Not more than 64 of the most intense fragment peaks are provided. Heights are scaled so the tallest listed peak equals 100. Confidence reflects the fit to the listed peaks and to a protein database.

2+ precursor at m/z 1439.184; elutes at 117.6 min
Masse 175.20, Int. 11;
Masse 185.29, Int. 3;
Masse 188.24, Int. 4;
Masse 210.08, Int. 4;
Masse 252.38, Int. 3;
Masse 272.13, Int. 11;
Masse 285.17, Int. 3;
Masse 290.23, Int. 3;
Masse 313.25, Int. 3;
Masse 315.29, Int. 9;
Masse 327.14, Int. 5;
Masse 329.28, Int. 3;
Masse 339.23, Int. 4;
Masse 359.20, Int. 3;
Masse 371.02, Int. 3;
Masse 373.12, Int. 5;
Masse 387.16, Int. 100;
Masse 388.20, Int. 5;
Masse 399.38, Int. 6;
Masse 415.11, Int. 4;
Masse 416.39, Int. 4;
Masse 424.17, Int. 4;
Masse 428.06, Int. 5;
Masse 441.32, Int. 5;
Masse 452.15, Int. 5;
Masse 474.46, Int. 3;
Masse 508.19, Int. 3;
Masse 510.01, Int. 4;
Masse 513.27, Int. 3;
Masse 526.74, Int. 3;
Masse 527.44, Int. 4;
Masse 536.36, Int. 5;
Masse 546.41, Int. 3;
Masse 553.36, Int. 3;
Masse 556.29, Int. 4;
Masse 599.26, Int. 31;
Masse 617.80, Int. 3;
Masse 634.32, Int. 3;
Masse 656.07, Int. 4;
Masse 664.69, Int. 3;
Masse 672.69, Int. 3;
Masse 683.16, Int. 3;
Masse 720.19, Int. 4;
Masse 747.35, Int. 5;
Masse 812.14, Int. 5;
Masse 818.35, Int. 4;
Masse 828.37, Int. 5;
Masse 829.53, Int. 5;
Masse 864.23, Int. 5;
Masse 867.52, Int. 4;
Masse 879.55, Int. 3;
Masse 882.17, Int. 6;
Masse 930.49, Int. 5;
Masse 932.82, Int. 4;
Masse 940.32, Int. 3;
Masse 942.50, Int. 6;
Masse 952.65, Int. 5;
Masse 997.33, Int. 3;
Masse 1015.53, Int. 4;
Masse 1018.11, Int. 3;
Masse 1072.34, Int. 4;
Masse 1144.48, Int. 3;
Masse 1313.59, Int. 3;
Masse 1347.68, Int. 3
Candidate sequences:
- RDDPDFWQSVTGSIEEGETALQAAVR	probable, 90%
Modifications: none | Formula: C123H189N35O45 | Theoretical neutral mass: 2876.3577 Da | Matched intensity: 47% | Backbone bonds with an ion: 9 of 25 | Residues the ladder does not order: R1-D2, P4-D5, F6-T11, G12-E15, G17-E18, T19-Q22, A23-V25
Marked peaks: b3 at 387.16, b5 at 599.26, b2 at 272.13, y1 at 175.20, b3 13C at 388.20, y8 at 829.53, y3-H2O at 327.14, y10 at 1015.53, y4 at 416.39, b11 at 1347.68, y11 at 1144.48, a3 at 359.20

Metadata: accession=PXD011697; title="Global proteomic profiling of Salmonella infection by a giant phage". Sample source (organism): Salmonella phage SPN3US. Recorded for this sample: material: cells; medium: M9CA medium with glucose. Digestion enzyme: trypsin. Recorded on Orbitrap Fusion Lumos. Low-resolution MS/MS; allow 0.5 m/z on fragment masses.